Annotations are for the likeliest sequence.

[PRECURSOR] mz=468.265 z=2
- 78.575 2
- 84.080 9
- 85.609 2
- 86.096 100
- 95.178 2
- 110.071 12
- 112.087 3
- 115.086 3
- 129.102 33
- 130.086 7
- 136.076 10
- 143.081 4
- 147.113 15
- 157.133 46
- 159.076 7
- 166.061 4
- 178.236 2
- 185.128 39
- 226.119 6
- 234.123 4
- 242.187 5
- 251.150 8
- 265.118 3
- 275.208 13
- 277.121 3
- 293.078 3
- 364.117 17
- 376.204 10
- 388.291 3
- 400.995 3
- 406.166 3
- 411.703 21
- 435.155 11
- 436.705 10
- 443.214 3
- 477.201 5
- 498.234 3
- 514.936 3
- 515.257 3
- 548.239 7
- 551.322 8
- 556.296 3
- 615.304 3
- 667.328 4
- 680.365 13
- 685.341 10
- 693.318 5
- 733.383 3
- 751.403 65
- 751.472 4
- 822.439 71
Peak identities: 147.113 -> y1 +K | 275.208 -> y2 +K | 388.291 -> y3 +I | 551.322 -> y4 +M(+31.99) | 680.365 -> y5 +E | 751.403 -> y6 +A | 376.204 -> y6²⁺ | 822.439 -> y7 +A | 185.128 -> b2 +IA | 548.239 -> b5 +AEM(+31.99) | 129.102 -> y1-H2O | 130.086 -> y1-NH3 | 157.133 -> a2 | 115.086 -> int(AA-CO) | 143.081 -> int(AA) | 242.187 -> int(IK) | 277.121 -> int(M(+31.99)I) | 293.078 -> int(EM(+31.99)) | 364.117 -> int(AEM(+31.99)) | 406.166 -> int(EM(+31.99)I) | 435.155 -> int(AAEM(+31.99)) | 477.201 -> int(AEM(+31.99)I) | 84.080 -> Imm-K-NH3 | 86.096 -> Imm-L/I
Peptide: IAAEM(+31.99)IKK
How sure: 90%
Modified residues: dioxidation on M5 | Calculated monoisotopic mass: 934.5158 Da

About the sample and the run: Sample species: Prevotella intermedia ATCC 25611 = DSM 20706. Experimental condition: strain: ATCC 25611; medium: brain-heart infusion and tryptic soy broth with hemin, vitamin K and cysteine; time: 24 h growth. Peptides were generated by digestion with trypsin. For these measurements the instrument was Orbitrap Fusion Lumos.